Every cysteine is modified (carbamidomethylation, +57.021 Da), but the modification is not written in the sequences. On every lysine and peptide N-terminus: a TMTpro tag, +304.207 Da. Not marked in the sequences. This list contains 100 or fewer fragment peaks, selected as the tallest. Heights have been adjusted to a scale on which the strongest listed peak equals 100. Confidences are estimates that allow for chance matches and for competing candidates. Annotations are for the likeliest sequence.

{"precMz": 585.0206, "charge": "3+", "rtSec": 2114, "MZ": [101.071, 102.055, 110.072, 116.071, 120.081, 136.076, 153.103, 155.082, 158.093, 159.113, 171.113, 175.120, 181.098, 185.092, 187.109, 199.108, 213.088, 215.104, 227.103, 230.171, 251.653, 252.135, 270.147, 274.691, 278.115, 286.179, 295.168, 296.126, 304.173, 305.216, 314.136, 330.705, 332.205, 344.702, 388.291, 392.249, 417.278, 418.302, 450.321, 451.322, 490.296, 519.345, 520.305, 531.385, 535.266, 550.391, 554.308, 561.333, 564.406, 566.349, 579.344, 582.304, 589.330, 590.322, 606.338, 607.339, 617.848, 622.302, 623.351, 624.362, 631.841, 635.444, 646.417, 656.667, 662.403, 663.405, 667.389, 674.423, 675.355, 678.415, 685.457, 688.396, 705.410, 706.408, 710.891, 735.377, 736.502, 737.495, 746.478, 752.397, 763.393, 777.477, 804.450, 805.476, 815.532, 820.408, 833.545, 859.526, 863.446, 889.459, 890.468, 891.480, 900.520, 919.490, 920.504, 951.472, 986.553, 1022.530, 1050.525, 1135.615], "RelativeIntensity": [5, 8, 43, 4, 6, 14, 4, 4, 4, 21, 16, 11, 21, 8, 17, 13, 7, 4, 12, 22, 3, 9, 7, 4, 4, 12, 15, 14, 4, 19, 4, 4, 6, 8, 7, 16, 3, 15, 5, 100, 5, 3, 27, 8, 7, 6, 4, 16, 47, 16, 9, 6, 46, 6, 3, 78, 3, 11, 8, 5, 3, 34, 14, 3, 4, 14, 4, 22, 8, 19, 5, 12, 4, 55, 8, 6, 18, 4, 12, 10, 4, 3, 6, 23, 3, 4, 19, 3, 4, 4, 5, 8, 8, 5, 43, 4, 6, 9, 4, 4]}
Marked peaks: 451.322 is y1, 564.406 is y2, 635.444 is y3, 833.545 is y5, 417.278 is y5²⁺, 392.249 is b1, 520.305 is b2, 607.339 is b3, 706.408 is b4, 805.476 is b5, 920.504 is b6, 815.532 is y5-H2O, 589.330 is b3-H2O, 688.396 is b4-H2O, 678.415 is a4, 579.344 is precursor-NH3³⁺, 159.113 is int(SV-CO), 171.113 is int(PT-CO), 181.098 is int(PT-H2O), 185.092 is int(DP-CO), 187.109 is int(SV), 199.108 is int(PT), 213.088 is int(DP), 215.104 is int(VD), 252.135 is int(PTA-H2O), 270.147 is int(PTA), 286.179 is int(SVV), 296.126 is int(DPT-H2O), 314.136 is int(DPT), 101.071 is immonium Q, 305.216 is intact tag
Likeliest peptide: SQSVVDPTALK (confidence 99%)
PTMs: only the fixed ones
Formula: C65[13C]14H135N15[15N]4O24
Cleavages seen: 9 of 10
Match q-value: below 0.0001
Taxon: Mus musculus
Precursor neutral mass: 1752.040 Da

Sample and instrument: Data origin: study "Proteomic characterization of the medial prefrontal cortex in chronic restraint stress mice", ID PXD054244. Biological source: Mus musculus. Conditions of this sample: material: medial prefrontal cortex. enzyme=trypsin. Instrument used: Orbitrap Fusion Lumos.